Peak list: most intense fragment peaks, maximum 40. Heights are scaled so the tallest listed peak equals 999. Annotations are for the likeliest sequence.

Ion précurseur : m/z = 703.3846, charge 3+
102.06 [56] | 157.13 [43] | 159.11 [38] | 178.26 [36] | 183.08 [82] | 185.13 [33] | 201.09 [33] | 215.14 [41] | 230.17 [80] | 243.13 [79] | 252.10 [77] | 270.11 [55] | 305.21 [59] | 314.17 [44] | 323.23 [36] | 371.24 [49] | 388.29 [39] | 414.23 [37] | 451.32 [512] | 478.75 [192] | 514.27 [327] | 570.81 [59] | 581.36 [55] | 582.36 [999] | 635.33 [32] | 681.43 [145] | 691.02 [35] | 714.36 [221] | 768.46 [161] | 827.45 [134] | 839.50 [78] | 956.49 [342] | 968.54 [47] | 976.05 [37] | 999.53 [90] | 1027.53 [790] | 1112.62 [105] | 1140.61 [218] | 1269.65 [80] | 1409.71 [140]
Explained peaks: 451.32 = y1; 582.36 = y2; 681.43 = y3; 768.46 = y4; 839.50 = y5; 968.54 = y6; 215.14 = b2; 371.24 = b3; 714.36 = b6; 827.45 = b7; 414.23 = b7(2+); 956.49 = b8; 478.75 = b8(2+); 1027.53 = b9; 514.27 = b9(2+); 1140.61 = b10; 570.81 = b10(2+); 1269.65 = b11; 635.33 = b11(2+); 1409.71 = b13-H2O; 999.53 = a9; 1112.62 = a10; 157.13 = AI-CO internal; 183.08 = EA-H2O internal; 185.13 = AI internal; 201.09 = EA internal; 243.13 = IE internal; 314.17 = IEA internal; 102.06 = Imm-E; 305.21 = intact tag
Suggested sequence: TIRPMDIEAIEASVMK(tmtpro) (99%)
Modifications: a TMTpro tag on K16
Chemical formula: C85[13C]7H159N21[15N]2O28S2
Precursor error: -1.1 ppm
Share of listed intensity explained: 91%
Bonds covered: 12 of 15
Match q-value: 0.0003
Protein: Pyruvate dehydrogenase E1 component subunit beta, mitochondrial (Pdhb, Q9D051)
Location: 270-285
Organism: Mus musculus
Residues the ladder does not order: T1-I2, P4-D6

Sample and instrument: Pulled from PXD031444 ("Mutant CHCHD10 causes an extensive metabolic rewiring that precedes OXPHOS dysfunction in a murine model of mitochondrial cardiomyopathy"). Species: Mus musculus. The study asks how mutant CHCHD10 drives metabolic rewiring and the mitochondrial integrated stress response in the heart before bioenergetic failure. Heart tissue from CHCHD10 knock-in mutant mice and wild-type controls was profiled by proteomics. Sample details: material: heart. Protease used: trypsin. Instrument and fragmentation method: Orbitrap Fusion Lumos, HCD.